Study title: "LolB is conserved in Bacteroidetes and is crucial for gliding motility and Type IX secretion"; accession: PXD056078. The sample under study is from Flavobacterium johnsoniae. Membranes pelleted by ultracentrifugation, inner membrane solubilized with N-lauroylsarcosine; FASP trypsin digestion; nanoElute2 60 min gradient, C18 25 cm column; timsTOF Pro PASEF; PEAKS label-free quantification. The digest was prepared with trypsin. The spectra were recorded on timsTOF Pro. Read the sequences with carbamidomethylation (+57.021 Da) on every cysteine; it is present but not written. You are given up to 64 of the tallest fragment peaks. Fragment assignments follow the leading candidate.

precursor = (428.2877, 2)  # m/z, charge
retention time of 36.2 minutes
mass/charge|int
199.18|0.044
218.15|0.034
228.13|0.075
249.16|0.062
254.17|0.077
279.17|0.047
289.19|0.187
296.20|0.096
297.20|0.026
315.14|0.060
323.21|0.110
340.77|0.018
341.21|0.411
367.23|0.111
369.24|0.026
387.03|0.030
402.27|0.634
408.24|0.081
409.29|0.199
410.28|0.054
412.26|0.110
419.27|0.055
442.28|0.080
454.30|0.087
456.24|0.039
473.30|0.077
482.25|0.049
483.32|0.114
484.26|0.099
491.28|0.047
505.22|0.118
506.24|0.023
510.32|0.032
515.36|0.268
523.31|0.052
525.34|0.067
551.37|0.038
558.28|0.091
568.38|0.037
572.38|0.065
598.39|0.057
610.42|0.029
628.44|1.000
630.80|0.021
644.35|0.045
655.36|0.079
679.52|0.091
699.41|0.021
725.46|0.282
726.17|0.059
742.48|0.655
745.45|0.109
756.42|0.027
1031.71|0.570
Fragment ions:
218.15  y2+ +AK
289.19  y3+ +A
402.27  y4+ +I
515.36  y5+ +I
628.44  y6+ +L
742.48  y7+ +N
228.13  b2+ +LN
341.21  b3+ +L
454.30  b4+ +I
725.46  y7-NH3+
323.21  b3-H2O+
Top candidate: LNLIIAAK
Conf.: 0.99
PTMs: none
Matched intensity: 54%
Bond coverage: 6 of 7